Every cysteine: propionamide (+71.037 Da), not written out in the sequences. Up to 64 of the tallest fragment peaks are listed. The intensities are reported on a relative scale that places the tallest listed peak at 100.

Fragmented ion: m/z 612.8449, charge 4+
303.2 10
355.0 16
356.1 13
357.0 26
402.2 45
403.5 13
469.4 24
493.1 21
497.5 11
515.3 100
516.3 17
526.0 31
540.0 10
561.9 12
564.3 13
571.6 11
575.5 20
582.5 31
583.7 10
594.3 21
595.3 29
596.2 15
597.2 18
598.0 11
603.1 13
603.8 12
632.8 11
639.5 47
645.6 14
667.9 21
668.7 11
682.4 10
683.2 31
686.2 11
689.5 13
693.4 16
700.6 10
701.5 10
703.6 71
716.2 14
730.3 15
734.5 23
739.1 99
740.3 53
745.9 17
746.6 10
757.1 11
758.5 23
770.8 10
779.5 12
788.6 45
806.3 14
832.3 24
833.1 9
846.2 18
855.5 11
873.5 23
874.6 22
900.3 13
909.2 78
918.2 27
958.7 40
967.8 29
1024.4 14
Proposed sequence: VLEEPLRQLAANAAVDGSVIVQR
Probability: 0.99
Competing matches: none close
Mods: none | Chemical formula: C106H182N32O34 | Matched intensity: 46% | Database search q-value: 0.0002 | Precursor neutral mass: 2447.350 Da
Fragment assignments:
mz,ion
515.3,y4
739.1,b14++
909.2,b18-H2O++
703.6,b13++
788.6,b15++
402.2,y3
958.7,b19-H2O++
967.8,b19++
918.2,b18++
873.5,y8
758.5,y7
667.9,b12++
575.5,b10++
846.2,b16++
516.3,y4 M+1
701.5,y6
303.2,y2
540.0,b9++

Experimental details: Recorded for this sample: run type: fraction series; organism: Methanosaeta and Candidatus Velamenicoccus archaeovorus (enrichment culture); material: cells; medium: methanogenic medium with limonene as carbon source; extract: 10 000 S pellet (10kS cells); fraction: gel slice 04. The protease used was trypsin. Spectra were recorded on LTQ Orbitrap Velos using CID fragmentation. Fragments were measured at unit resolution, so match them within 0.5 m/z.